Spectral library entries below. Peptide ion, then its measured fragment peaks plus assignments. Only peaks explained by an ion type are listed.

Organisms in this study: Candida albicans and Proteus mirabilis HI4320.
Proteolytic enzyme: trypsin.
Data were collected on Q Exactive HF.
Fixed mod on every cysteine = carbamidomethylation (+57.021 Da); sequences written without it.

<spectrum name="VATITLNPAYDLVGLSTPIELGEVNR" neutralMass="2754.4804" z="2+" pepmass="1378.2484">
<mzs>169.098 171.113 173.092 175.119 187.144 197.128 215.139 228.134 254.150 272.161 283.140 289.162 298.177 316.187 329.183 332.162 367.235 387.223 388.229 442.264 447.186 468.282 486.293 517.277 560.274 574.297 581.367 599.377 659.340 687.377 695.407 696.396 713.414 816.424 1026.557 1127.604 1214.640 1327.725 1384.743 1483.814 1596.901 1712.928 2043.074 2157.108</mzs>
<intensities>1376 1411 939 1868 3074 1829 2842 961 5049 3875 867 1566 2119 1610 1787 882 3228 1567 2898 939 4170 4568 1755 923 2321 4233 2200 893 1514 4685 1162 1594 1354 1749 7588 2910 6362 1960 10000 3738 3142 2441 6362 1429</intensities>
<label>"internal PA" "b2" "internal AT" "y1" "internal TI-CO" "internal TI-H2O" "internal TI" "internal LN" "b3-H2O" "b3" "internal NPA" "y2" "internal TIT-H2O" "internal TIT" "internal TLN" "internal PAY" "b4-H2O" "internal ATIT" "y3" "internal ITLN" "internal PAYD" "b5-H2O" "b5" "y4" "internal PAYDL" "y5" "b6-H2O" "b6" "internal PAYDLV" "y6" "b7-H2O" "b7-NH3" "b7" "y7" "y9" "y10" "y11" "y12" "y13" "y14" "y15" "b17-NH3" "y19" "y20"</label>
</spectrum>
Probability: 99%

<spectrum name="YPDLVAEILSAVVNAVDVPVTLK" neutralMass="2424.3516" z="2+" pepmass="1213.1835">
<mzs>129.102 130.086 136.076 147.113 169.134 197.129 201.124 213.087 229.118 233.128 260.197 280.165 285.155 298.175 314.172 326.172 361.246 376.151 397.245 400.180 413.238 425.240 461.240 489.233 496.273 539.355 557.366 560.307 588.302 625.317 656.440 659.336 771.462 788.383 901.465 941.552 1055.594 1154.662 1411.794 1524.900</mzs>
<intensities>1197 663 1440 1065 618 1171 743 3013 421 499 749 1268 590 2020 728 4500 2089 3777 1267 723 475 2866 2289 1797 1703 577 10000 1941 1195 1930 2449 663 1122 1544 846 720 616 681 442 553</intensities>
<label>"y1-H2O" "y1-NH3" "imm(Y)" "y1" "internal VP-CO" "internal VP" "internal LS" "internal PD" "internal DL" "a2" "y2" "internal PVT-H2O" "internal VNA" "internal PVT" "internal AEI" "internal PDL" "y3" "b3" "internal VPVT" "internal NAVD" "internal LVAE" "internal PDLV" "a4" "b4" "internal PDLVA" "y5-H2O" "y5" "a5" "b5" "internal PDLVAE" "y6" "b6" "y7" "b7" "b8" "y9" "y10" "y11" "y14" "y15"</label>
</spectrum>
Probability: 99%

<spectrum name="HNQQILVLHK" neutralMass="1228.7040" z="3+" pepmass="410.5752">
<mzs>129.102 130.086 147.113 235.083 252.109 266.161 284.172 350.219 362.156 371.168 380.166 397.256 463.301 491.199 496.324 508.226 609.411 621.307</mzs>
<intensities>10000 4536 6084 1697 9502 6001 9219 3022 4370 1114 5576 4646 1165 2037 3303 9585 2949 3381</intensities>
<label>"y1-H2O" "y1-NH3" "y1" "b2-NH3" "b2" "y2-H2O" "y2" "internal VLH" "b3-H2O" "internal NQQ" "b3" "y3" "internal LVLH" "b4-NH3" "y4" "b4" "y5" "b5"</label>
</spectrum>
Probability: 99%

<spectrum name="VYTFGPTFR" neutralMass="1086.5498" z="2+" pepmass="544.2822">
<mzs>120.081 127.086 136.075 155.080 158.092 175.118 199.107 221.128 231.112 235.144 237.122 238.119 247.107 249.123 256.127 263.139 265.117 305.160 322.188 346.176 364.186 503.260 520.286 560.283 577.308 724.376 808.405 825.425 988.483</mzs>
<intensities>1548 159 10000 159 412 1219 331 1356 362 3489 429 320 295 351 329 975 367 556 160 492 165 449 868 661 2959 2073 159 2632 522</intensities>
<label>"imm(F)" "internal GP-CO" "imm(Y)" "internal GP" "y1-NH3" "y1" "internal PT" "internal TF-CO" "internal TF-H2O" "a2" "internal YT-CO" "internal GPT-H2O" "internal YT-H2O" "internal TF" "internal GPT" "b2" "internal YT" "y2-NH3" "y2" "b3-H2O" "b3" "y4-NH3" "y4" "y5-NH3" "y5" "y6" "y7-NH3" "y7" "y8"</label>
</spectrum>
Probability: 99%